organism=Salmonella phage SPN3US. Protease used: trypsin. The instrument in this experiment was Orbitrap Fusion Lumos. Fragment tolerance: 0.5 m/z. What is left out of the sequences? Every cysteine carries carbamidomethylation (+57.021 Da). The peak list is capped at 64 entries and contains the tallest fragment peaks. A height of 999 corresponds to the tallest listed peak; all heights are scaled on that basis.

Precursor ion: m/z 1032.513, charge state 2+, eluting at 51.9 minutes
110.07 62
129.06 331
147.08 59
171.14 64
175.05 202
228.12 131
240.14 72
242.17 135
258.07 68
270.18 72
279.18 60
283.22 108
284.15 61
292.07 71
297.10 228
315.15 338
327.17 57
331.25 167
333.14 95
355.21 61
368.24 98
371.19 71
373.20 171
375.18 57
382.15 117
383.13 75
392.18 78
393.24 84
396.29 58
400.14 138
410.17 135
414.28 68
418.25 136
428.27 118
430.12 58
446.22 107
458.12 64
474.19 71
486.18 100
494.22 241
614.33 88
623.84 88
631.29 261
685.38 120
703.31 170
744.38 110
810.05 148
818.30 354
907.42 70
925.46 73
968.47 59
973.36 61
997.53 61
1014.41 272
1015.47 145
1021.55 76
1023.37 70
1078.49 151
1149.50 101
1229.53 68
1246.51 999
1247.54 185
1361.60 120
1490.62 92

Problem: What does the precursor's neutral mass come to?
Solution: 2063.011 Da. Working: subtract the proton mass 1.00728 from the m/z, then multiply by 2.

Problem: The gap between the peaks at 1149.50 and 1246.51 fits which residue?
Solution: Difference 97.01, in line with proline (P) (residue mass 97.05).

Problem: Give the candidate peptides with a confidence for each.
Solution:
  GSTSLKEDPAGNYIHYGVR, probability 99%

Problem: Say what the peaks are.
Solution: 1246.51 = y11+, 818.30 = b8+, 315.15 = b4-H2O+, 631.29 = y5+, 494.22 = y4+, 175.05 = y1+, 1247.54 = y11+ M+1, 703.31 = b7+, 331.25 = y3+, 1078.49 = y9+, 810.05 = y14++, 418.25 = a5+, 228.12 = b3-H2O+, 685.38 = b7-H2O+, 1361.60 = y12+, 428.27 = b5-H2O+, 744.38 = y6+, 446.22 = b5+, 1149.50 = y10+, 333.14 = b4+, 1490.62 = y13+, 623.84 = y11++, 614.33 = y5-NH3+, 1021.55 = y8+, 1023.37 = precursor-H2O++, 907.42 = y7+, 1229.53 = y11-NH3+, 110.07 = H immonium, 968.47 = b10-H2O+